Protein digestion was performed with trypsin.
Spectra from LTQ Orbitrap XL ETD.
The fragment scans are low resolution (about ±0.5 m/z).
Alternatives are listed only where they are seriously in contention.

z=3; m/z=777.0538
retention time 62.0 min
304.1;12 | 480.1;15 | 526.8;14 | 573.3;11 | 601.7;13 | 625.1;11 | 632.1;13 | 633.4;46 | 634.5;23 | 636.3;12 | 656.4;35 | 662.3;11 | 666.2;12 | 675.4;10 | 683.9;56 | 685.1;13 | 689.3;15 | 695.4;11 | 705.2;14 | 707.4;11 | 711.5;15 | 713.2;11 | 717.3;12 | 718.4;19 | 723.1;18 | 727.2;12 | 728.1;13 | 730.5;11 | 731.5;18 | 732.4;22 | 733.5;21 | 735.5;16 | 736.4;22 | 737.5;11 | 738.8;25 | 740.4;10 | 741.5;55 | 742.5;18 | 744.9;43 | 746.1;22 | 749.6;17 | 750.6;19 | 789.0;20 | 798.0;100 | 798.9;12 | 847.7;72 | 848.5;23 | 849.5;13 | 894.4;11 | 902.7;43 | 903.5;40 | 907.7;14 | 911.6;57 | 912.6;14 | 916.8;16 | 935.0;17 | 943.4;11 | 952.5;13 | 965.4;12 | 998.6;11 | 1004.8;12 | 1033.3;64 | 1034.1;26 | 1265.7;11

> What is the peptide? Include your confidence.
YTGWQVIDTPGILDHSLEER
Estimated probability: 0.99

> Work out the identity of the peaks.
798.0 = y14++, 847.7 = y15++, 1033.3 = y18++, 911.6 = y16++, 683.9 = y12++, 741.5 = y13++, 633.4 = y5+ or y11++, 723.1 = b13++, 735.5 = b6+, 689.3 = y18+++, 1004.8 = y17++ or b18-H2O++, 304.1 = y2+, 636.3 = b5+, 998.6 = y8+, 1265.7 = y11+

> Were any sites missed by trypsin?
No site was missed.